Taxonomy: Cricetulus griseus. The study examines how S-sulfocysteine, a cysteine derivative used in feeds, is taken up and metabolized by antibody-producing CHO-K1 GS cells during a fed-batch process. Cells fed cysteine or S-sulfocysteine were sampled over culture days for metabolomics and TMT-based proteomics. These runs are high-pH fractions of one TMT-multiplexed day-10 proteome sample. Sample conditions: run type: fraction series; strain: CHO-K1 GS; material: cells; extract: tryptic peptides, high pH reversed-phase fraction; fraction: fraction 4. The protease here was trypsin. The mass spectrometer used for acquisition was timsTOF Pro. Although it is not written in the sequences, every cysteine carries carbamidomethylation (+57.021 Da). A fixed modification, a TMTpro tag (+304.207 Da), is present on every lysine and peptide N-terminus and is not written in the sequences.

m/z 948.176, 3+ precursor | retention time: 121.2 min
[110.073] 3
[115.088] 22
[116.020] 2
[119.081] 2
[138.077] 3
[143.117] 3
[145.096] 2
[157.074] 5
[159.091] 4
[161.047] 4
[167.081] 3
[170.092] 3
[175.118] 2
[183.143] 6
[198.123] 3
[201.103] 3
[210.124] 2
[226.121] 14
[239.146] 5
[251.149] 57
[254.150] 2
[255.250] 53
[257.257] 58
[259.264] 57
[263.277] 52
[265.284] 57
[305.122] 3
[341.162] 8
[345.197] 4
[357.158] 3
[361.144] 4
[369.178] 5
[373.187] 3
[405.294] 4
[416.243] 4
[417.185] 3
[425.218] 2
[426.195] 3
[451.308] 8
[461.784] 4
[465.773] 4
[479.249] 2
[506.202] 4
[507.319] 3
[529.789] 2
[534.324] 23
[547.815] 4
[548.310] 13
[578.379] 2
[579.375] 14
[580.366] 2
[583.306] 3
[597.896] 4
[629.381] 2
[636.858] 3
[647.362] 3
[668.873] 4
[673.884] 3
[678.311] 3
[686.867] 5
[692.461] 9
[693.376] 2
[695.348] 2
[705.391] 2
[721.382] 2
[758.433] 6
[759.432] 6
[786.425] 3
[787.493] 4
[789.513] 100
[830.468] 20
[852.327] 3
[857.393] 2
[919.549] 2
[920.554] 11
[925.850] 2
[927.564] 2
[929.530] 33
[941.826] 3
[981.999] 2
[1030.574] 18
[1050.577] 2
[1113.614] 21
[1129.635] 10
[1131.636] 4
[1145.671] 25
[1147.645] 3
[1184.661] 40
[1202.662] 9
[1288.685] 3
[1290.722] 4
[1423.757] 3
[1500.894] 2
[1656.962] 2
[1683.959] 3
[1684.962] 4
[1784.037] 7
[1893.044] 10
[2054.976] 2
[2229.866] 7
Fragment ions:
579.38,y2+ +QK
692.46,y3+ +L
789.51,y4+ +P
920.55,y5+ +M
1145.67,y7+ +PQ
534.32,b2+ +TQ
759.43,b4+ +PQ
830.47,b5+ +A
929.53,b6+ +V
1030.57,b7+ +T
1131.64,b8+ +T
1202.66,b9+ +A
1113.61,b8-H2O+
1184.66,b9-H2O+
357.16,int PQM
373.19,int FPQ
506.20,int TCFP
695.35,int PQMPLQ
Sequences that fit: {"TQPQAVTTASTCFPQMPLQK": "99%"}
Modifications: only the fixed ones
Molecular formula: C112[13C]14H206N28[15N]4O37S2
Share of listed intensity explained: 35%
Cleavages seen: 12 of 19
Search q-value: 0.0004
Neutral mass: 2841.506 Da
Order not shown by the fragments: T1-Q2, P3-Q4, S10-F13, P14-Q15, Q19-K20